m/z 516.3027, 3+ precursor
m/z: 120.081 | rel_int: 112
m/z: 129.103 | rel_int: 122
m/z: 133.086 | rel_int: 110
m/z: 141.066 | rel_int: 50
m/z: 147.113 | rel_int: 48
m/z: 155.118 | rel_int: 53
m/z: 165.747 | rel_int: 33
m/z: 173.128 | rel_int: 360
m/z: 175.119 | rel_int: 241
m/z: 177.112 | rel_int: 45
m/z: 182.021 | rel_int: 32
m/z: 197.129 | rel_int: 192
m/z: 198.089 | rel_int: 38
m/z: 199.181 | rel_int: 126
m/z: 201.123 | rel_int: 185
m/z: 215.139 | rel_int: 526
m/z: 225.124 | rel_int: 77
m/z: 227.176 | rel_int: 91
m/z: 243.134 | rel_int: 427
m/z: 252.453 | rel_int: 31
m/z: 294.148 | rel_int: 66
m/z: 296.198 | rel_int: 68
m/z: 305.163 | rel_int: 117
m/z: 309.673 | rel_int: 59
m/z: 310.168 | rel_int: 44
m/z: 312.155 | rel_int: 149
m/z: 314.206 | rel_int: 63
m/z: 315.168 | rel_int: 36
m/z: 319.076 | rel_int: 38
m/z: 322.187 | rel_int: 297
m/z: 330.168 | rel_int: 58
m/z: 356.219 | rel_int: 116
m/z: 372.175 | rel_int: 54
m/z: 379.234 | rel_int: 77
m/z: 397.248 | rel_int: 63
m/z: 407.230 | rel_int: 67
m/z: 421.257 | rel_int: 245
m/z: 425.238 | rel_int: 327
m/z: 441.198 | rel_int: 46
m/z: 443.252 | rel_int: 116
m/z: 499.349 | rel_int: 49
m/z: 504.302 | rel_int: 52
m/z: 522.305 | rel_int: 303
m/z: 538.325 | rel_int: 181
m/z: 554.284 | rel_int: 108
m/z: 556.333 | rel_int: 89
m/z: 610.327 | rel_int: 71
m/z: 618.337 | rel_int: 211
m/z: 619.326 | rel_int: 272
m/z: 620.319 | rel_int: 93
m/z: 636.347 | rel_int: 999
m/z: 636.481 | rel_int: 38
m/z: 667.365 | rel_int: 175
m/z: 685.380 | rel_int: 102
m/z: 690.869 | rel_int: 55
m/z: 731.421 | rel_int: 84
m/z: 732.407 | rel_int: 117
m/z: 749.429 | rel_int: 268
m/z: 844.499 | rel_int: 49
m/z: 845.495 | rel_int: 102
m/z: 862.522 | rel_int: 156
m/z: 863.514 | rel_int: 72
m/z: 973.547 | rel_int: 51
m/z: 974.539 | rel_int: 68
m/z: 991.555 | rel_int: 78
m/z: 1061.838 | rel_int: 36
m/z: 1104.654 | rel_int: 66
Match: ELSILELLNTVFR - 99%
Chemical formula: C71H119N17O21; Calculated mass: 1545.8766 Da; Explained intensity: 81%; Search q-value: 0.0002; Precursor neutral mass: 1545.886 Da; Residues the ladder does not order: E1-L2
Assignments:
mz,ion
636.347,y5
215.139,a2
243.134,b2
173.128,internal LS-CO
425.238,b4-H2O
522.305,y4
322.187,y2
619.326,y5-NH3
749.429,y6
421.257,y3
175.119,y1
618.337,y5-H2O
201.123,internal LS
538.325,b5-H2O
667.365,b6-H2O
862.522,y7
312.155,b3-H2O
199.181,internal IL-CO
732.407,y6-NH3
305.163,y2-NH3
443.252,b4
356.219,internal ILE
120.081,immonium F
845.495,y7-NH3
685.380,b6
227.176,internal IL
556.333,b5
731.421,y6-H2O
991.555,y8
225.124,b2-H2O
296.198,internal LSI-H2O
974.539,y8-NH3
1104.654,y9
314.206,internal LSI
309.673,y5-H2O 2+
330.168,b3
504.302,y4-H2O
973.547,y8-H2O
844.499,y7-H2O
310.168,y5-NH3 2+
315.168,internal NTV

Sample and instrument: Sample conditions: strain: H9c2. Digestion was done with trypsin. The spectra were recorded with HCD fragmentation.